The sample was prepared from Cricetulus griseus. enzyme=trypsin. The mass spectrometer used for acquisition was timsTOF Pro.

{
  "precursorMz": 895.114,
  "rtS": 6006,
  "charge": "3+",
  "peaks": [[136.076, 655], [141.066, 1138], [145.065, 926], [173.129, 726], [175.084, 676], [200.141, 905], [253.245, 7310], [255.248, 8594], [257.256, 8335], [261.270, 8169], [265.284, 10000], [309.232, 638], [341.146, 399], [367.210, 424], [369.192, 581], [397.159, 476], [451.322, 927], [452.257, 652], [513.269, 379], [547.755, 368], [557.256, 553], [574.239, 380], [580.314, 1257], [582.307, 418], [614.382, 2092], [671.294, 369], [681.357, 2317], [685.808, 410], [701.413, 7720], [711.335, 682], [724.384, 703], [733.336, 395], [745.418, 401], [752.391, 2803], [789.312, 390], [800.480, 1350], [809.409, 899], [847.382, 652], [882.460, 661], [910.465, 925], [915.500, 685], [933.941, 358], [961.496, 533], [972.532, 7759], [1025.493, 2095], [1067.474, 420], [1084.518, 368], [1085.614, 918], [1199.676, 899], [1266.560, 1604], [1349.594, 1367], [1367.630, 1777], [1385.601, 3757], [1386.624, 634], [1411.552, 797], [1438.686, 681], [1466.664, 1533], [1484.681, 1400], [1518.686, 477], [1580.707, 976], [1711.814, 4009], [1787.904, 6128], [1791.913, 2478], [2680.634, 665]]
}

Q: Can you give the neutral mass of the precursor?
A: Neutral mass: 2682.320 Da; formula: (m/z − 1.00728) × 3.

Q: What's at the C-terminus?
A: That is lysine (K).

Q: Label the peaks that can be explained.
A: 136.076: Y immonium; 451.322: y1; 452.257: b1; 580.314: b2; 614.382: y2; 681.357: b3; 701.413: y3; 745.418: b5-CH4SO; 752.391: b4; 800.480: y4; 809.409: b5; 910.465: b6; 915.500: y5; 961.496: b7-CH4SO; 972.532: y6; 1025.493: b7; 1085.614: y7; 1199.676: y8; 1266.560: b10-H2O; 1367.630: b11-H2O; 1385.601: b11; 1466.664: b12-H2O; 1484.681: b12; 1580.707: b13-H2O; 1711.814: b14

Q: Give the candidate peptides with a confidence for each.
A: (+304.21)-M(+15.99)QTAGTDSGDTVNIGDVSYK(+304.21) - 0.99

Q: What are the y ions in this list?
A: y1, y2, y3, y4, y5, y6, y7 and y8.